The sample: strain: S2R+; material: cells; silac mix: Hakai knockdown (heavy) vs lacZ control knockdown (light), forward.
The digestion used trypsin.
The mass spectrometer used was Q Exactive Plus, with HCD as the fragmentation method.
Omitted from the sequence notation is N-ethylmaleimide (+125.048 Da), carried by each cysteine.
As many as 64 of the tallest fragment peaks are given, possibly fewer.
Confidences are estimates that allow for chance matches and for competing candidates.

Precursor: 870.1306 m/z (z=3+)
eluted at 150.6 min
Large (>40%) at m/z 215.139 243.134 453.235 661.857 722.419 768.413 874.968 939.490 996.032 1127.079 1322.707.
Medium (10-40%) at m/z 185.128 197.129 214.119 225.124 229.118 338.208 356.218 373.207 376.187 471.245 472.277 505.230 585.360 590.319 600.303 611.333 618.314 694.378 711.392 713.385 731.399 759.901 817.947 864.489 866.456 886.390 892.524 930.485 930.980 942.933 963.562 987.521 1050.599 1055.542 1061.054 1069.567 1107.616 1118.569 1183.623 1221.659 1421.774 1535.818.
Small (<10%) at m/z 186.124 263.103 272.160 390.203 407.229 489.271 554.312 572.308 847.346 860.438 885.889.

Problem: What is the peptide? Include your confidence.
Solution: EILDFLENVNVTNGSAGIHLVTSR(+10)
Certainty: secure
Competing matches: none

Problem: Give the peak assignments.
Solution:
y1 185.128
y2 272.160
y3 373.207
y4 472.277
y5 585.360
y6 722.419
y8 892.524
y9 963.562
y10 1050.599
y11 1107.616
y11^2+ 554.312
y12 1221.659
y12^2+ 611.333
y13 1322.707
y13^2+ 661.857
y14 1421.774
y14^2+ 711.392
y15 1535.818
y15^2+ 768.413
y16^2+ 817.947
y17^2+ 874.968
y18^2+ 939.490
y19^2+ 996.032
y20^2+ 1069.567
y21^2+ 1127.079
y22^2+ 1183.623
b2 243.134
b3 356.218
b4 471.245
b5 618.314
b6 731.399
b7 860.438
y15-17^2+ 759.901
y17-17^2+ 866.456
y18-18^2+ 930.485
y18-17^2+ 930.980
y19-17^2+ 987.521
y20-17^2+ 1061.054
b2-18 225.124
b3-18 338.208
b4-18 453.235
b5-18 600.303
b6-18 713.385
b9-18 1055.542
a2 215.139
a5 590.319
internal NV-28 186.124
internal NV 214.119
internal LD 229.118
internal DF 263.103
internal LDF 376.187
internal FLE 390.203
internal ILDF 489.271
internal DFLE 505.230

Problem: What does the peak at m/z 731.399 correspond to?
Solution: You are looking at b6 at m/z 731.399, which corresponds to the first 6 residues (EILDFL), charge 1+.

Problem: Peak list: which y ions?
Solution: y1, y2, y3, y4, y5, y6, y8, y9, y10, y11, y12, y13, y14, y15, y16, y17, y18, y19, y20, y21 and y22.

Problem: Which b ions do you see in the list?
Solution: b2, b3, b4, b5, b6 and b7.

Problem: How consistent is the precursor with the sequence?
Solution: We calculate m/z 870.1250, so the error is +6.4 ppm.